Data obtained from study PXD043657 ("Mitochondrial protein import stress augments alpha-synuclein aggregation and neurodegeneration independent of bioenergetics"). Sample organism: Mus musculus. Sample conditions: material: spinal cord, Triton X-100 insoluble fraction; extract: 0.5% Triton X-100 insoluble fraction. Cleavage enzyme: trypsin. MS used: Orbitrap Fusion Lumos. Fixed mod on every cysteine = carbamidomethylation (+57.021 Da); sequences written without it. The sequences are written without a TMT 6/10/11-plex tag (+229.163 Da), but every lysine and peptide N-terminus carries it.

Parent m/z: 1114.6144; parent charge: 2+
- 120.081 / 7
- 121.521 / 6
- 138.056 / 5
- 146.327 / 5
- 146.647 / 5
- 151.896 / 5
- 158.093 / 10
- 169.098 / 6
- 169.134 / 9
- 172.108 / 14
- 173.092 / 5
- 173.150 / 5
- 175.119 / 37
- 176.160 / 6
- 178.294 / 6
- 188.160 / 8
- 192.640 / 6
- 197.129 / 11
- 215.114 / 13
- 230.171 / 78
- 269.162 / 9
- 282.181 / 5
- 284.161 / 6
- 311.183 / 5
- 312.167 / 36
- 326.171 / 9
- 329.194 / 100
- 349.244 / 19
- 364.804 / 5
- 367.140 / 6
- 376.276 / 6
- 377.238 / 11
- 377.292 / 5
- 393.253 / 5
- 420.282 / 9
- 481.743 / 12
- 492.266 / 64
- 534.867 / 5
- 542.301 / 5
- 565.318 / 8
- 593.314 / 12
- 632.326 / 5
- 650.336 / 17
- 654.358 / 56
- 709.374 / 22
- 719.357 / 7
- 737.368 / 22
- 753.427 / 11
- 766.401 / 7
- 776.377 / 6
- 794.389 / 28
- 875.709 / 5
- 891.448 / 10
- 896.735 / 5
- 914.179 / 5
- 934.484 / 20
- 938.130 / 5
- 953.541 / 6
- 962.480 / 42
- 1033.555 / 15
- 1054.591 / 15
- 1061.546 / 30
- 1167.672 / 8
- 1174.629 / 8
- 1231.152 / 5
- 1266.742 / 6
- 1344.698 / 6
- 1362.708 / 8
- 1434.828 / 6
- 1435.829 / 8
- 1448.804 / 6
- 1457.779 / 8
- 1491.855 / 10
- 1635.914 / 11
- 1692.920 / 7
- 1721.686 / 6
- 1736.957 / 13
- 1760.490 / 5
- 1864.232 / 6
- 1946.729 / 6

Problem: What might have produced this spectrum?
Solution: FDTGSGPAVLTSLVPVEPGR
How sure: 0.99

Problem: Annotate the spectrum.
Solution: 329.194 y3+, 230.171 tag ion, 492.266 b2+, 654.358 y6+, 962.480 b8+, 175.119 y1+, 312.167 y3-NH3+, 1061.546 b9+, 794.389 b6+, 737.368 b5+, 709.374 a5+, 934.484 a8+, 349.244 a1+, 650.336 b4+, 1054.591 y10+, 1033.555 a9+, 215.114 y2-NH3+, 1736.957 y18+, 593.314 b3+, 377.238 b1+, 1635.914 y17+, 197.129 VP internal, 753.427 y7+, 891.448 b7+, 1491.855 y15+, 158.093 y1-NH3+, 326.171 PVE internal, 169.134 VP-CO internal, 1435.829 y14+ 13C, 1362.708 b12+, 1167.672 y11+, 1174.629 b10+, 1457.779 b13-H2O+, 565.318 a3+, 120.081 F immonium, 719.357 b5-H2O+, 776.377 b6-H2O+, 1266.742 y12+, 1434.828 y14+, 1344.698 b12-H2O+, 169.098 PA internal, 953.541 y9+, 632.326 b4-H2O+, 311.183 y3-H2O+

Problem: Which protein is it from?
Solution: Agrin (Agrn, A2ASQ1), residues 1316 to 1335.